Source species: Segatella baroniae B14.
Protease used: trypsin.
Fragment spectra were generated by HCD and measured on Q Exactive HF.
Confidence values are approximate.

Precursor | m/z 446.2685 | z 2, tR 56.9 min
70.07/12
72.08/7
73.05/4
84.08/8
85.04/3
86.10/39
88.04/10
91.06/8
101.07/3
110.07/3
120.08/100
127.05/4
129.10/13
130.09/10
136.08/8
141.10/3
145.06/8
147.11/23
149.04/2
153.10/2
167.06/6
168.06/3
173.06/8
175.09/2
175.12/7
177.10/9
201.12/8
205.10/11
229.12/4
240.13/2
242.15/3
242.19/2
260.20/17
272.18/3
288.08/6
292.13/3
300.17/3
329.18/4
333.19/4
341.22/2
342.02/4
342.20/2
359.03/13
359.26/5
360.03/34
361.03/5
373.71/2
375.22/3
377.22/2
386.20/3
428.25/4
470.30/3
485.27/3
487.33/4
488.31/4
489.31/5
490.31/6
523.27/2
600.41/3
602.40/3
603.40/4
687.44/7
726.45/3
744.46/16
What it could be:
1) FGSLQVLK, 0.99
Mods: none
Molecular formula: C42H70N10O11
Theoretical neutral mass: 890.5226 Da
Precursor mass error: -0.1 ppm
Intensity explained: 62%
Cleavages seen: 7 of 7
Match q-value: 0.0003
From protein: ABC transporter, ATP-binding protein (lolD, D8DZH9)
Stretches of unproven order: none
Fragment ions:
70.07/12 (?)
72.08/7 (immonium V)
73.05/4 (?)
84.08/8 (immonium K-NH3)
85.04/3 (?)
86.10/39 (immonium L/I)
88.04/10 (?)
91.06/8 (?)
101.07/3 (immonium Q)
110.07/3 (?)
120.08/100 (immonium F)
127.05/4 (int(GS-H2O))
129.10/13 (y(1)-H2O)
130.09/10 (y(1)-NH3)
136.08/8 (?)
141.10/3 (?)
145.06/8 (int(GS))
147.11/23 (y(1))
149.04/2 (?)
153.10/2 (?)
167.06/6 (?)
168.06/3 (?)
173.06/8 (?)
175.09/2 (?)
175.12/7 (?)
177.10/9 (a(2))
201.12/8 (int(SL))
205.10/11 (b(2))
229.12/4 (?)
240.13/2 (?)
242.15/3 (int(LQ))
242.19/2 (y(2)-H2O)
260.20/17 (y(2))
272.18/3 (?)
288.08/6 (?)
292.13/3 (b(3))
300.17/3 (?)
329.18/4 (int(SLQ))
333.19/4 (?)
341.22/2 (int(LQV))
342.02/4 (?)
342.20/2 (?)
359.03/13 (?)
359.26/5 (y(3))
360.03/34 (?)
361.03/5 (?)
373.71/2 (?)
375.22/3 (?)
377.22/2 (?)
386.20/3 (int(GSLQ))
428.25/4 (int(SLQV))
470.30/3 (y(4)-NH3)
485.27/3 (?)
487.33/4 (y(4))
488.31/4 (?)
489.31/5 (?)
490.31/6 (?)
523.27/2 (?)
600.41/3 (y(5))
602.40/3 (?)
603.40/4 (?)
687.44/7 (y(6))
726.45/3 (y(7)-H2O)
744.46/16 (y(7))